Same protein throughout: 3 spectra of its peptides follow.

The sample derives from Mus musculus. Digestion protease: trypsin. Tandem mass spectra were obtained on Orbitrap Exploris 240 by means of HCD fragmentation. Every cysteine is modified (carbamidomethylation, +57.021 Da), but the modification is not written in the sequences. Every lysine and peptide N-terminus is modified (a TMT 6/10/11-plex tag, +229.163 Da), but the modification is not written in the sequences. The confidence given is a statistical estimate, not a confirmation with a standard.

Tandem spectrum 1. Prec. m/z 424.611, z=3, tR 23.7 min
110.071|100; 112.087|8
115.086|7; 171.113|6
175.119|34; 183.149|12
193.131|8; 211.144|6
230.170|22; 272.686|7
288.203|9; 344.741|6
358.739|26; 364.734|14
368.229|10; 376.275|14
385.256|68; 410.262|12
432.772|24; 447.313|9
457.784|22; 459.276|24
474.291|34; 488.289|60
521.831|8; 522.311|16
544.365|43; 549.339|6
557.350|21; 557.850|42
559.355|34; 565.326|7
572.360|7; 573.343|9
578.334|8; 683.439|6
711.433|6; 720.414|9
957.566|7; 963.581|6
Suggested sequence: TQIRPAK
How sure: 99%
Interpreted peaks: 112.087 = imm(R-NH3), 230.170 = tag ion, 272.686 = y3^2, 364.734 = b4^2, 376.275 = y1, 447.313 = y2, 459.276 = b2, 544.365 = y3, 572.360 = b3, 683.439 = y4-NH3, 711.433 = b4-NH3

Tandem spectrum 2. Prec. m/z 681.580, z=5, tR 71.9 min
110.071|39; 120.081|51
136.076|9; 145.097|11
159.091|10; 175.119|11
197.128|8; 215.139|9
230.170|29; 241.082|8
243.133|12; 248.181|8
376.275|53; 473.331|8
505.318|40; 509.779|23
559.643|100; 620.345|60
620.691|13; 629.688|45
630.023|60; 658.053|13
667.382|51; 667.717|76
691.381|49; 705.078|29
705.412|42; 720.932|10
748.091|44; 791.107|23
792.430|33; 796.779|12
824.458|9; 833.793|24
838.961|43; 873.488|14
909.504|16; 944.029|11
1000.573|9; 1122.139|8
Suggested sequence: SSRPVFDWKDPLILEEQLTADEK
How sure: 99%
Interpreted peaks: 120.081 = imm(F), 159.091 = imm(W), 197.128 = internal-PV, 215.139 = internal-LT, 230.170 = tag ion, 243.133 = internal-LE, 376.275 = y1, 505.318 = y2, 509.779 = b7^2, 559.643 = b10^3, 620.345 = y3, 629.688 = b12^3, 630.023 = b12^3+i, 667.382 = b13^3, 667.717 = b13^3+i, 691.381 = y4, 705.078 = b14^3, 705.412 = b14^3+i, 748.091 = b15^3, 791.107 = b16^3, 792.430 = y5, 833.793 = b17^3, 838.961 = b10^2, 944.029 = b12^2, 1000.573 = b13^2

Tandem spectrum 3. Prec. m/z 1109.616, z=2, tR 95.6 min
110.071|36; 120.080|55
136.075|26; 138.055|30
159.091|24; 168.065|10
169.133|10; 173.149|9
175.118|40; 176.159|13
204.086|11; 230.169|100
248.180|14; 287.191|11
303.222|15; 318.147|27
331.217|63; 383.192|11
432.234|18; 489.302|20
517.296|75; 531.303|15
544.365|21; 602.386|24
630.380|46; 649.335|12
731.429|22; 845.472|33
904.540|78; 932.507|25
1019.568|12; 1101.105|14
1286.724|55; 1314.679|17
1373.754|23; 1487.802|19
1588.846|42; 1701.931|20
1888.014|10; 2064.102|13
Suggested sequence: TWITNSPVADLFIVWAR
How sure: 99%
Interpreted peaks: 120.080 = imm(F), 159.091 = imm(W), 175.118 = y1, 230.169 = tag ion, 303.222 = a1, 331.217 = b1, 383.192 = internal-PVAD, 432.234 = y3, 489.302 = a2, 517.296 = b2, 531.303 = y4, 602.386 = a3, 630.380 = b3, 731.429 = b4, 845.472 = b5, 904.540 = y7, 932.507 = b6, 1019.568 = y8, 1101.105 = prec-NH3^2, 1286.724 = y11, 1314.679 = b10, 1373.754 = y12, 1487.802 = y13, 1588.846 = y14, 1701.931 = y15, 1888.014 = y16

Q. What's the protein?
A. Glutaryl-CoA dehydrogenase, mitochondrial (Gcdh, Q60759).

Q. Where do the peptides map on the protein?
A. TQIRPAK (36-42), SSRPVFDWKDPLILEEQLTADEK (43-65), TWITNSPVADLFIVWAR (211-227).

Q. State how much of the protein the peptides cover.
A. Residue count: 47 covered of 438 total (11%).